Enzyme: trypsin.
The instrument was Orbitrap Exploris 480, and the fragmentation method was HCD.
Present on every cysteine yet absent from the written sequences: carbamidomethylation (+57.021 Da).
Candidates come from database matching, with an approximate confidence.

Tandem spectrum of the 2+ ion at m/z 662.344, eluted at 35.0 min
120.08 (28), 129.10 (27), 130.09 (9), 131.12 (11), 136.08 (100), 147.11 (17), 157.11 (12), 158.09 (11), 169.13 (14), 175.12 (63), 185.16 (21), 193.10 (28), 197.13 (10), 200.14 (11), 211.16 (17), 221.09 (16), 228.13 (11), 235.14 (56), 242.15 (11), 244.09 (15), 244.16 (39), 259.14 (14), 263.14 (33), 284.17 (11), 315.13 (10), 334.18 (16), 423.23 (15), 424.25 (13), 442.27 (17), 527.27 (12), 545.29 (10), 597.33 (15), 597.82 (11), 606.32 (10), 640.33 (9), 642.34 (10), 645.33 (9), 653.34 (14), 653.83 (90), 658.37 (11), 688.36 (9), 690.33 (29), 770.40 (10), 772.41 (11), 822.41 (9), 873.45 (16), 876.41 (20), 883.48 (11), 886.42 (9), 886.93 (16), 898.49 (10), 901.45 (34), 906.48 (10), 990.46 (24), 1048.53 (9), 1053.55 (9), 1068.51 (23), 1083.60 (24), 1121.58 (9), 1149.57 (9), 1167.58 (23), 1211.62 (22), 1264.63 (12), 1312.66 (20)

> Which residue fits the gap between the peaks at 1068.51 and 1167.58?
Gap 99.07: valine (V), residue mass 99.07.

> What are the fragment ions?
mz,ion
175.12,y1
423.23,y3
1068.51,y9
1167.58,y10
545.29,b5
658.37,b6
772.41,b7
901.45,b8
1048.53,b9
1149.57,b10
157.11,y1-H2O
158.09,y1-NH3
259.14,y2-NH3
1121.58,a10
653.34,p-H2O^2+
653.83,p-NH3^2+
120.08,immonium F

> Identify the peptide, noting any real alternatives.
RVSAMLNEFTR
Assignment confidence: firm